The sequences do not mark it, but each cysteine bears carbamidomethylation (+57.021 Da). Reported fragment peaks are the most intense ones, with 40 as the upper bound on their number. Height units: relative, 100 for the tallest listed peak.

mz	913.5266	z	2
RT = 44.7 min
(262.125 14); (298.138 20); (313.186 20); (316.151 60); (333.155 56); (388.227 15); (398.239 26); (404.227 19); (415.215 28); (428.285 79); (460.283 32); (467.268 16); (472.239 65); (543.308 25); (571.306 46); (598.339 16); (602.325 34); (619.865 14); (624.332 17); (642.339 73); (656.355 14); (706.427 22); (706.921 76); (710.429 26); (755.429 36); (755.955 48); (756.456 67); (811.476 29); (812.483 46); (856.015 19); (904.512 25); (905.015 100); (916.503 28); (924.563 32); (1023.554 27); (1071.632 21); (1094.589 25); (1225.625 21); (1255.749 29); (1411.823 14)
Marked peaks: y4 (460.283) | y6 (710.429) | y7 (811.476) | y8 (924.563) | y9 (1071.632) | y11 (1255.749) | y13 (1411.823) | y13 2+ (706.427) | y14 2+ (755.955) | y16 2+ (856.015) | b3 (316.151) | b4 (415.215) | b5 (472.239) | b6 (571.306) | b7 (642.339) | b8 (755.429) | y11-NH3 2+ (619.865) | b3-H2O (298.138) | b7-H2O (624.332) | precursor-H2O 2+ (904.512) | precursor-NH3 2+ (905.015) | y14 2+ M+1 (756.456)
Suggested sequence: DSLVGVALFLTHLANKK [0.99]
Modifications: none
Formula: C84H140N22O23
Monoisotopic mass: 1825.0462 Da
Error: -4.1 ppm
Cleavages seen: 11 of 16
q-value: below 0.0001
Neutral mass: 1825.039 Da

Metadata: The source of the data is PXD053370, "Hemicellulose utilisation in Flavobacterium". Sampled organism(s): Flavobacterium sp. F52. Recorded for this sample: material: whole cells; medium: minimal A medium with glucose. Proteins were cut into peptides with trypsin. Acquisition was done on Orbitrap Fusion.